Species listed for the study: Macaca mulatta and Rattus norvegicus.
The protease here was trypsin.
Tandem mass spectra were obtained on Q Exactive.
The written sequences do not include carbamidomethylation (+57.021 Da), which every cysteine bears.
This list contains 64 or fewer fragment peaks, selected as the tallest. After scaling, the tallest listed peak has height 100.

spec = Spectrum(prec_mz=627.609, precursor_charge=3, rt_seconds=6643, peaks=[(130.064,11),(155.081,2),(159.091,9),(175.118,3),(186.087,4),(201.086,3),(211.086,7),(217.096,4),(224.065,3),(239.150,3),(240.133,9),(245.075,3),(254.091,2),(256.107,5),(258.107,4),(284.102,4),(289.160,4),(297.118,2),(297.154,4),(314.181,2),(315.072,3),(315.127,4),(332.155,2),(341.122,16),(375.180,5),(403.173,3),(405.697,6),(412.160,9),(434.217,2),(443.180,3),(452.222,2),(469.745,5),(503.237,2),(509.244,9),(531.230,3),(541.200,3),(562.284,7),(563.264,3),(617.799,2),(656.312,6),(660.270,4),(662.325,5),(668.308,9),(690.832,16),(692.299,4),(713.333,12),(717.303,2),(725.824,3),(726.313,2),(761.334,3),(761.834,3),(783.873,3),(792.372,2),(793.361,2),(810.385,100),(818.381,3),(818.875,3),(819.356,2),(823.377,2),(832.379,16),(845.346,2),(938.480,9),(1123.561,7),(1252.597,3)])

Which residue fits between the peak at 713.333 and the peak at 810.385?
The interval measures 97.052 and matches proline (P), residue mass 97.053.

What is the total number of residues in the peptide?
Residues: 17.

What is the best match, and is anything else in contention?
FS(ph)WGAEGQKPGFGYGGR (confidence 0.99)

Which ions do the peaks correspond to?
175.118 (y1) | 289.160 (y3) | 452.222 (y4) | 509.244 (y5) | 656.312 (y6) | 713.333 (y7) | 810.385 (y8) | 405.697 (y8(2+)) | 938.480 (y9) | 469.745 (y9(2+)) | 1123.561 (y11) | 562.284 (y11(2+)) | 1252.597 (y12) | 662.325 (y13(2+)) | 690.832 (y14(2+)) | 783.873 (y15(2+)) | 315.072 (b2) | 793.361 (y8-NH3) | 617.799 (y12-H2O(2+)) | 818.381 (y16-H3PO4(2+)) | 217.096 (b2-H3PO4) | 403.173 (b3-H3PO4) | 531.230 (b5-H3PO4) | 660.270 (b6-H3PO4) | 717.303 (b7-H3PO4) | 845.346 (b8-H3PO4) | 155.081 (int PG) | 186.087 (int GQ) | 201.086 (int AE) | 258.107 (int GAE) | 297.118 (int EGQ-H2O) | 314.181 (int GQK) | 315.127 (int EGQ) | 159.091 (Imm-W) | 818.875 (y16-H3PO4(2+) iso1)

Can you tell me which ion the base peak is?
Identity of m/z 810.385: y8 - the last 8 residues (PGFGYGGR), charge 1+.

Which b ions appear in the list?
b2.

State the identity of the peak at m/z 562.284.
Identity of m/z 562.284: y11(2+) - the last 11 residues (GQKPGFGYGGR), charge 2+.

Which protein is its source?
Myelin basic protein (Mbp, P02688, Rattus norvegicus), residues 138 to 154 (other genes whose proteins hold it: 1).